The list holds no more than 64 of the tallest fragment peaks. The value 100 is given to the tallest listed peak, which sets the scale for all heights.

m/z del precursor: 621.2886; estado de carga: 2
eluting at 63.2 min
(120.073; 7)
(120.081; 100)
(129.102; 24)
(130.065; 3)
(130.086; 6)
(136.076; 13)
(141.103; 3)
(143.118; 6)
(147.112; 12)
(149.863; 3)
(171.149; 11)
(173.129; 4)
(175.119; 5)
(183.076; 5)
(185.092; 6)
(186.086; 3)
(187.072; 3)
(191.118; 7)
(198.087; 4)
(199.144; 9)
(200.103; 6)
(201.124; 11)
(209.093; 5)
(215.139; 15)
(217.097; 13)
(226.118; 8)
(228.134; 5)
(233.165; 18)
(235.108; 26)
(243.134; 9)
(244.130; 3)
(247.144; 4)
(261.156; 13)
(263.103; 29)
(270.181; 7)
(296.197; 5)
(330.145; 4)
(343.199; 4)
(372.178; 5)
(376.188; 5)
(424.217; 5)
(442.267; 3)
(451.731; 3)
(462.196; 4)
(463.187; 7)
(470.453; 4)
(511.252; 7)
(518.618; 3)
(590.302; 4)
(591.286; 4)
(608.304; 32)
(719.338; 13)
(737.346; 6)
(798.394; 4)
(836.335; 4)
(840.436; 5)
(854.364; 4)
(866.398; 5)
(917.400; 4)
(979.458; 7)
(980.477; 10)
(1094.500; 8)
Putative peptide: FDLEEPSYNK [99%]
Mods: none
Intensity explained: 60%
Backbone bonds with an ion: 9 of 9
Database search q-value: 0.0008
Precursor neutral mass: 1240.563 Da
Matched peaks:
(120.073; 7) ?
(120.081; 100) Imm-F
(129.102; 24) y1-H2O+
(130.065; 3) ?
(130.086; 6) y1-NH3+
(136.076; 13) Imm-Y
(141.103; 3) ?
(143.118; 6) ?
(147.112; 12) y1+
(149.863; 3) ?
(171.149; 11) ?
(173.129; 4) ?
(175.119; 5) ?
(183.076; 5) ?
(185.092; 6) int. PS
(186.086; 3) ?
(187.072; 3) ?
(191.118; 7) ?
(198.087; 4) ?
(199.144; 9) ?
(200.103; 6) ?
(201.124; 11) ?
(209.093; 5) ?
(215.139; 15) int. LE-CO
(217.097; 13) ?
(226.118; 8) ?
(228.134; 5) ?
(233.165; 18) ?
(235.108; 26) a2+
(243.134; 9) int. LE
(244.130; 3) y2-NH3+
(247.144; 4) ?
(261.156; 13) y2+
(263.103; 29) b2+
(270.181; 7) ?
(296.197; 5) ?
(330.145; 4) ?
(343.199; 4) ?
(372.178; 5) int. LEE
(376.188; 5) b3+
(424.217; 5) y3+
(442.267; 3) ?
(451.731; 3) ?
(462.196; 4) int. PSYN
(463.187; 7) ?
(470.453; 4) ?
(511.252; 7) y4+
(518.618; 3) ?
(590.302; 4) ?
(591.286; 4) ?
(608.304; 32) y5+
(719.338; 13) y6-H2O+
(737.346; 6) y6+
(798.394; 4) ?
(836.335; 4) ?
(840.436; 5) ?
(854.364; 4) ?
(866.398; 5) y7+
(917.400; 4) ?
(979.458; 7) ?
(980.477; 10) ?
(1094.500; 8) y9+

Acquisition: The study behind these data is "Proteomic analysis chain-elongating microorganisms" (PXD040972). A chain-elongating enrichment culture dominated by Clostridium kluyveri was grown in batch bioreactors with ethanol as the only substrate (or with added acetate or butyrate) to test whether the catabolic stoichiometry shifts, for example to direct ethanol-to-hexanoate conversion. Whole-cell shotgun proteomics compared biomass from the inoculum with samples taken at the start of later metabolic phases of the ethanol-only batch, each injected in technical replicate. Experimental condition: organism: Clostridium kluyveri-dominated enrichment culture; material: cell pellet; medium: mineral medium. The digestion used trypsin. Run on Q Exactive, fragmented with HCD.